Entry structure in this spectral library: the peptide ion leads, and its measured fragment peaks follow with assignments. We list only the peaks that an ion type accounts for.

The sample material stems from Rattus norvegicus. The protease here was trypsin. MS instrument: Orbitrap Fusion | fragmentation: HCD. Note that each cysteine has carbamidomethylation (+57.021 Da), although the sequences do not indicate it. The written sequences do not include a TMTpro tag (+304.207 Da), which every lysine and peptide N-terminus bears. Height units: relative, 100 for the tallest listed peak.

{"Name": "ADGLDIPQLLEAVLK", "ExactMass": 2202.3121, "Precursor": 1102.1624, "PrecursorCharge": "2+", "ms2": [[226.118,12.9,"internal-PQ"],[305.215,8.8,"cleaved tag"],[339.202,13.2,"internal-IPQ"],[348.257,5.7,"a1"],[376.251,10.9,"b1"],[401.166,2.2,"internal-DGLD"],[451.320,30.9,"y1"],[452.286,9.8,"internal-IPQL"],[491.278,19.6,"b2"],[548.300,6.6,"b3"],[564.403,31.2,"y2"],[581.329,4.7,"internal-PQLLE"],[633.389,5.2,"a4"],[652.366,7.0,"internal-PQLLEA"],[661.383,8.2,"b4"],[663.472,14.1,"y3"],[734.508,14.5,"y4"],[758.404,2.4,"b5-H2O"],[776.410,100.0,"b5"],[861.498,5.8,"a6"],[863.552,10.5,"y5"],[871.484,2.9,"b6-H2O"],[889.494,49.2,"b6"],[976.636,5.5,"y6"],[1089.715,2.3,"y7"],[1093.656,3.1,"prec-NH3++"],[1114.605,6.4,"b8"],[1227.689,6.1,"b9"],[1314.830,19.3,"y9"],[1340.778,2.7,"b10"],[1639.918,2.8,"b13"]]}
Conf.: near certain

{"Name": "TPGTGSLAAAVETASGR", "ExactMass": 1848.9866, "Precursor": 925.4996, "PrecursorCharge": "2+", "ms2": [[175.119,7.0,"y1"],[256.129,2.6,"internal-PGT"],[302.146,4.2,"y3-NH3"],[305.214,19.0,"cleaved tag"],[319.172,3.5,"y3"],[378.267,26.5,"a1"],[390.209,4.6,"y4"],[406.262,100.0,"b1"],[491.257,23.2,"y5"],[560.336,3.5,"b3"],[620.299,5.4,"y6"],[661.383,4.1,"b4"],[719.367,6.6,"y7"],[722.872,5.1,"y16++"],[790.404,8.3,"y8"],[805.437,4.0,"b6"],[861.441,11.8,"y9"],[916.494,8.9,"prec-H2O++"],[918.520,3.4,"b7"],[932.478,12.1,"y10"],[989.557,4.3,"b8"],[1045.562,6.4,"y11"],[1060.596,4.4,"b9"],[1131.632,3.7,"b10"],[1132.594,4.1,"y12"],[1189.615,10.5,"y13"],[1290.665,3.5,"y14"],[1347.685,5.9,"y15"],[1426.727,6.1,"y16-H2O"],[1444.738,87.5,"y16"]]}
Conf.: near certain

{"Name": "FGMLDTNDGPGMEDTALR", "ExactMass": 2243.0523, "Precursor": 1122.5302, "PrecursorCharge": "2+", "ms2": [[155.081,2.7,"internal-GP"],[158.092,4.3,"y1-NH3"],[175.119,24.6,"y1"],[271.176,5.2,"y2-NH3"],[288.203,3.7,"y2"],[305.214,22.8,"cleaved tag"],[359.240,7.4,"y3"],[424.287,17.4,"a1"],[443.261,3.6,"y4-NH3"],[452.282,27.2,"b1"],[460.287,65.0,"y4"],[509.304,16.8,"b2"],[530.191,3.8,"internal-PGMED"],[575.314,13.6,"y5"],[612.349,12.0,"a3"],[640.344,19.2,"b3"],[704.357,3.9,"y6"],[725.434,5.4,"a4"],[753.427,6.5,"b4"],[868.455,23.0,"b5"],[892.417,3.8,"y8"],[989.470,10.9,"y9"],[1028.483,8.3,"y10-H2O"],[1029.469,6.2,"y10-NH3"],[1046.492,100.0,"y10"],[1083.543,4.6,"b7"],[1198.575,17.6,"b8"],[1255.596,3.9,"b9"],[1275.561,2.9,"y12"],[1376.610,15.9,"y13"],[1409.667,3.1,"b11"],[1491.635,6.8,"y14"],[1792.782,3.4,"y17"]]}
Conf.: near certain